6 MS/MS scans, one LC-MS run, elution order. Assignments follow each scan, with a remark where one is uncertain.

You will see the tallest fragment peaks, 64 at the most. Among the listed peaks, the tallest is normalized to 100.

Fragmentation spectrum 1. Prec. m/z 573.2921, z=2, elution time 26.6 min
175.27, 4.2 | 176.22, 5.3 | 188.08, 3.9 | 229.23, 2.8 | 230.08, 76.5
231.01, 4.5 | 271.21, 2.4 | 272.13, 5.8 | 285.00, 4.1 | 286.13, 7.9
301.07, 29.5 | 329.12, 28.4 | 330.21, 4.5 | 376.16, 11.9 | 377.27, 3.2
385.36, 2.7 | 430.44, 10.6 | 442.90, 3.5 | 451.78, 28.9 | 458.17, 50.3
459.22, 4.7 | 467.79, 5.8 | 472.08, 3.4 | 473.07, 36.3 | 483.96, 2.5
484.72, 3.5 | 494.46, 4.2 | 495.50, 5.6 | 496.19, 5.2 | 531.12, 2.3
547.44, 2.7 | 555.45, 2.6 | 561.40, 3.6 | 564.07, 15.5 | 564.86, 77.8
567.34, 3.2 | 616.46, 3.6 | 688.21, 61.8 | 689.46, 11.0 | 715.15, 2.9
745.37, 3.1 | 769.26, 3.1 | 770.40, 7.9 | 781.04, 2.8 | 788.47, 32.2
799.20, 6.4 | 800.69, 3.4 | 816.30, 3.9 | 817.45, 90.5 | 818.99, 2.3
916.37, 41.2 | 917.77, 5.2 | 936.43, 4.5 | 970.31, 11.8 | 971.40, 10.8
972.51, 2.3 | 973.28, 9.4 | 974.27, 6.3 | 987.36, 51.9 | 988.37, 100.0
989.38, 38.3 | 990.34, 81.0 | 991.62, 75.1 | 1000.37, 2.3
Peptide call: none found

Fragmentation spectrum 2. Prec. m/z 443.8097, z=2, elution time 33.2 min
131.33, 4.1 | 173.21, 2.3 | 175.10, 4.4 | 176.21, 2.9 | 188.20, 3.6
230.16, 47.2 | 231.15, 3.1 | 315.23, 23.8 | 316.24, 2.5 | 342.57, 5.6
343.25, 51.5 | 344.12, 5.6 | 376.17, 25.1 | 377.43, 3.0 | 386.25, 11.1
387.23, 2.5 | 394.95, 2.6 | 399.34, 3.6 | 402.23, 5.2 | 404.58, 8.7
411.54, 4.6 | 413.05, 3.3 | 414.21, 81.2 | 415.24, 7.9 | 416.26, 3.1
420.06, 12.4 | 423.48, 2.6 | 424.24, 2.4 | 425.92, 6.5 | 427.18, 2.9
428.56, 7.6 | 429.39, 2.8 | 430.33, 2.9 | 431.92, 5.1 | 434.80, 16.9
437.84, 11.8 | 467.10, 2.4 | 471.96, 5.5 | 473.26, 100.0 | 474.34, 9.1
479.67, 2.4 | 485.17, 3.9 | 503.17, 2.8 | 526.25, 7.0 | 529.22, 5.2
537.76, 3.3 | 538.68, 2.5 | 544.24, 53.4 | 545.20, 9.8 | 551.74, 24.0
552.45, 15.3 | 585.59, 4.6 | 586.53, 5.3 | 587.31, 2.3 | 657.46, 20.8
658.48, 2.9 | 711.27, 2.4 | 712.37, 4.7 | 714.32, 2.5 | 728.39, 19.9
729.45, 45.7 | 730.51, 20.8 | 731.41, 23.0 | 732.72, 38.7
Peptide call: unassigned

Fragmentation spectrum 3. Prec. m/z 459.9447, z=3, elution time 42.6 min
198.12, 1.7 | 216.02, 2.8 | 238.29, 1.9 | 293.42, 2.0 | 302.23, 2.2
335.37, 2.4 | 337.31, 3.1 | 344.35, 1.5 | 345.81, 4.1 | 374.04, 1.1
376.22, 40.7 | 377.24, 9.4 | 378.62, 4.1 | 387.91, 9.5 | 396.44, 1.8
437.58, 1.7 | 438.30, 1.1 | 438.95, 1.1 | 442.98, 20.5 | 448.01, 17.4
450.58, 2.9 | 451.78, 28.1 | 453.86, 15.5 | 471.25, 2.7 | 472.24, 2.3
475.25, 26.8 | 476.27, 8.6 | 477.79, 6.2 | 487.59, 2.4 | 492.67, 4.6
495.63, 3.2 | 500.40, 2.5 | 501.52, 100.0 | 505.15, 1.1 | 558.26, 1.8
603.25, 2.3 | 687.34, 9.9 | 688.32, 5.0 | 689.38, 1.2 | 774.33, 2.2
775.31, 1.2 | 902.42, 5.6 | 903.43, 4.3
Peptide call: (tmt)-QLSESQVK(tmt) via the M+1 peak [85%]
Explained intensity: 77%; Backbone bonds with an ion: 6 of 7
Assignments:
- 376.22: y1 +K(tmt)
- 475.25: y2 +V
- 603.25: y3 +Q
- 302.23: y3++
- 345.81: y4++ +S
- 471.25: b2 +(tmt)-QL
- 558.26: b3 +S
- 687.34: b4 +E
- 774.33: b5 +S
- 387.91: b5++
- 902.42: b6 +Q
- 451.78: b6++
- 501.52: b7++ +V
- 378.62: b5-H2O++
- 442.98: b6-H2O++
- 377.24: y1 13C
- 476.27: y2 13C
- 688.32: b4 13C
- 775.31: b5 13C

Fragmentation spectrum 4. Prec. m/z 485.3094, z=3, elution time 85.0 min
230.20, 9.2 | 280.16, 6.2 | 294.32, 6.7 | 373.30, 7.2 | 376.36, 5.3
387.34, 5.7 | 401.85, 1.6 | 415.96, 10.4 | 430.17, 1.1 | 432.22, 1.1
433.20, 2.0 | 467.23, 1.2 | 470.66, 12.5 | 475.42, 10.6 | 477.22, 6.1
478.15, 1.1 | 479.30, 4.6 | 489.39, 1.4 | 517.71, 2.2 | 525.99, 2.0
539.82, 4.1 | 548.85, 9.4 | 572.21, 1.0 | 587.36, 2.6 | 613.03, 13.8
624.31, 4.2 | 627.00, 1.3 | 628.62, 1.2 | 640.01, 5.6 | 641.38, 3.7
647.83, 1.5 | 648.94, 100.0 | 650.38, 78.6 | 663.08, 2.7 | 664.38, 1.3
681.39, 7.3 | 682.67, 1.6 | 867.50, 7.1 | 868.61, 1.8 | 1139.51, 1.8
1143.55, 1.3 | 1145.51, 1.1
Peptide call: none found

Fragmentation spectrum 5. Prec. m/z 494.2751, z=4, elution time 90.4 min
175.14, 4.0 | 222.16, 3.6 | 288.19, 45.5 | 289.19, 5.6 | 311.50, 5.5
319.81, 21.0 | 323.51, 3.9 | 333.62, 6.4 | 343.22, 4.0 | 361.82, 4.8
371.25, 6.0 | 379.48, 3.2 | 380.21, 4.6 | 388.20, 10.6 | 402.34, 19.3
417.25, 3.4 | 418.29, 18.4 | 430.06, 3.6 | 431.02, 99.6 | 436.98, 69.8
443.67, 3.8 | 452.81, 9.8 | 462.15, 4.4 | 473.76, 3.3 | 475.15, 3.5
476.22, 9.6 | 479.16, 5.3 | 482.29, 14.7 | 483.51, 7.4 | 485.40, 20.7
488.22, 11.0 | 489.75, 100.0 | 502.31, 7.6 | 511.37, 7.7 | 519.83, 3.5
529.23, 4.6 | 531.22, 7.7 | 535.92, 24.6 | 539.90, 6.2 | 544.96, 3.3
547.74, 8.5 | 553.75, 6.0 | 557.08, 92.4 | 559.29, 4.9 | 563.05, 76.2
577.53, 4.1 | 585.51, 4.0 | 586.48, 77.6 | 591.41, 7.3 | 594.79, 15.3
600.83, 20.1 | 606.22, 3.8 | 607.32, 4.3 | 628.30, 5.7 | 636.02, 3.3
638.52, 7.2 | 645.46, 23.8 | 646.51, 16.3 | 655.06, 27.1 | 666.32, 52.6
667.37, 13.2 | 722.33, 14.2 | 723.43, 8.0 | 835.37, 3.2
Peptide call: no peptide assigned

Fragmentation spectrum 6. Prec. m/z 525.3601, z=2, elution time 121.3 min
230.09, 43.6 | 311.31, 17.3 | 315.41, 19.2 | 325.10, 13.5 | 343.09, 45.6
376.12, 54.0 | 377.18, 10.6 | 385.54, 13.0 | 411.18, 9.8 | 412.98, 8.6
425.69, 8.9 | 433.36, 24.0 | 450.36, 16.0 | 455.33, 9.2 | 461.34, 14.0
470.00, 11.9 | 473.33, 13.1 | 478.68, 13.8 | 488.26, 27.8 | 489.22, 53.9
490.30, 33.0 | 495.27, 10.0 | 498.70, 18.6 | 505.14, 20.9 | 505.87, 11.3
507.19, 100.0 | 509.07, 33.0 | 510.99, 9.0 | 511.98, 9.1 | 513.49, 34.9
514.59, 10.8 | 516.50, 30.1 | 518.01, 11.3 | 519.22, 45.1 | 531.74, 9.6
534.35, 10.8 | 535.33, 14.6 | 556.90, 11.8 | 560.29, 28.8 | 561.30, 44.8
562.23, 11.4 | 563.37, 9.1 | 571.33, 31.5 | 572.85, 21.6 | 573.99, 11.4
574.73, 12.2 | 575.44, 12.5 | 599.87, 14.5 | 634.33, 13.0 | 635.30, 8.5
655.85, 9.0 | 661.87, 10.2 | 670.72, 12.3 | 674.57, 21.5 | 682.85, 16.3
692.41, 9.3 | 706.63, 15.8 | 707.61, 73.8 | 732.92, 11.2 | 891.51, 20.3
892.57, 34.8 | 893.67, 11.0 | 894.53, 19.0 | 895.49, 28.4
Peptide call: unassigned

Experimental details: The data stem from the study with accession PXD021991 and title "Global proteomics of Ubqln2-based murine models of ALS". Species in the dataset: Homo sapiens and Mus musculus. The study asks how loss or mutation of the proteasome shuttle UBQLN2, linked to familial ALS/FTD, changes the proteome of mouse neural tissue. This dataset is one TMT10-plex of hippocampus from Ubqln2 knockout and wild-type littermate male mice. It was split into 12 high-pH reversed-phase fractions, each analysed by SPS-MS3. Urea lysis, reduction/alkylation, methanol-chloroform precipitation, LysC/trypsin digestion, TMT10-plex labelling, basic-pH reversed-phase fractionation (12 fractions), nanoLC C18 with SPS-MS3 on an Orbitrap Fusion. Conditions of this sample: material: hippocampus; tmt channels: Ubqln2 knockout and wild type littermates mixed; method: TMT10-plex SPS-MS3, Orbitrap Fusion; fraction: 4. Digest: trypsin. Fragmented by CID. The fragment scans are low resolution (about ±0.5 m/z).